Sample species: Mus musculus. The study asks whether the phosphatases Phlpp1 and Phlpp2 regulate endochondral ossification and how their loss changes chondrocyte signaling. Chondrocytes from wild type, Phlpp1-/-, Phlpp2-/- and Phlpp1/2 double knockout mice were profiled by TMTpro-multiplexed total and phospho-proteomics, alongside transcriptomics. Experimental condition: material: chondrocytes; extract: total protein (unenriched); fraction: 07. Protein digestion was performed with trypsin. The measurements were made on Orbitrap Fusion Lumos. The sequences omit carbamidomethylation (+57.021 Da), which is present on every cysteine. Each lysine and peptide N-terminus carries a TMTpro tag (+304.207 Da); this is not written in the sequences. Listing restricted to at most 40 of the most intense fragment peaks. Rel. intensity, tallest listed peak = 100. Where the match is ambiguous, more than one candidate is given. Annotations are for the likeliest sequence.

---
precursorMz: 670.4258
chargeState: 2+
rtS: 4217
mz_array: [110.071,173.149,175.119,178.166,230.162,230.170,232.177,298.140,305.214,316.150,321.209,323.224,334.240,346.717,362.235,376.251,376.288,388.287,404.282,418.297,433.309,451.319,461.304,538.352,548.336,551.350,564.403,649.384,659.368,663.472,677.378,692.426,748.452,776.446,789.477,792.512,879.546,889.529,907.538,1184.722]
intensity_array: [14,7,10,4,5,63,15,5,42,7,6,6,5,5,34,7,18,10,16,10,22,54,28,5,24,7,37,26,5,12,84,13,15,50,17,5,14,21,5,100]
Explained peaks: 677.378 b4, 451.319 y1, 776.446 b5, 305.214 whole tag, 564.403 y2, 362.235 b1, 461.304 b2, 649.384 a4, 548.336 b3, 433.309 a2, 889.529 b6, 748.452 a5, 879.546 y5, 663.472 y3, 316.150 int(VSE), 659.368 b4-18, 334.240 a1, 298.140 int(VSE-18), 792.512 y4
Possible identities:
1. GVSEVLK - fair
2. GVSEVIK - speculative
The sequence fits with Ile and with Leu.